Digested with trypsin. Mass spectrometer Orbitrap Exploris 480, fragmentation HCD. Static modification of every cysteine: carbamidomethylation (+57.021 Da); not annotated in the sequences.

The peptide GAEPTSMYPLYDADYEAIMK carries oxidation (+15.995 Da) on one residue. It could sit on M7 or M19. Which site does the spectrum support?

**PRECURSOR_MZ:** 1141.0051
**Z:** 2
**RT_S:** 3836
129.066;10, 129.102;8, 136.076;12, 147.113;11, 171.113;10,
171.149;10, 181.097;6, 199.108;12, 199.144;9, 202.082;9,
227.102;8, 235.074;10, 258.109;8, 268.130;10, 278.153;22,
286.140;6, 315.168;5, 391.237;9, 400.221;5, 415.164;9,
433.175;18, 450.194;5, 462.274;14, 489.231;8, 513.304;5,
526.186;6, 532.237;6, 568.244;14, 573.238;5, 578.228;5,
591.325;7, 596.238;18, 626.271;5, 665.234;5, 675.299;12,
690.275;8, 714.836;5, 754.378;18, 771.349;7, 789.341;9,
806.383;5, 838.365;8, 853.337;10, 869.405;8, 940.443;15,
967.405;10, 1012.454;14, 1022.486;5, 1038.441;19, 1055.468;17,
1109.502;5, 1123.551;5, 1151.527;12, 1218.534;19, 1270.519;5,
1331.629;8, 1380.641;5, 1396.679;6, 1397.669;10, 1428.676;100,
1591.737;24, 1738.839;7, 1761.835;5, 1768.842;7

Putting the modification on M7 matches y2 at 278.153, y12 at 1428.676 and y13 at 1591.737; putting it on M19 does not. The modification lies on M7, hence GAEPTSM[+15.9949]YPLYDADYEAIMK.

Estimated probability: 99%
Fragment ions:
129.066  b2
129.102  y1-H2O
136.076  immonium Y
147.113  y1
171.113  internal PT-CO
181.097  internal PT-H2O
199.108  internal PT
227.102  internal EP
235.074  internal SM[+15.9949]
258.109  b3
268.130  internal PTS-H2O
278.153  y2
286.140  internal PTS
391.237  y3
433.175  internal PTSM[+15.9949]
462.274  y4
489.231  internal PLYD
596.238  internal PTSM[+15.9949]Y
675.299  internal PLYDAD
690.275  b7
714.836  y12 2+
754.378  y6
789.341  b8-CH4SO
853.337  b8
869.405  y7
940.443  y8
1012.454  y17 2+
1038.441  y9-NH3
1055.468  y9
1218.534  y10
1331.629  y11
1428.676  y12
1591.737  y13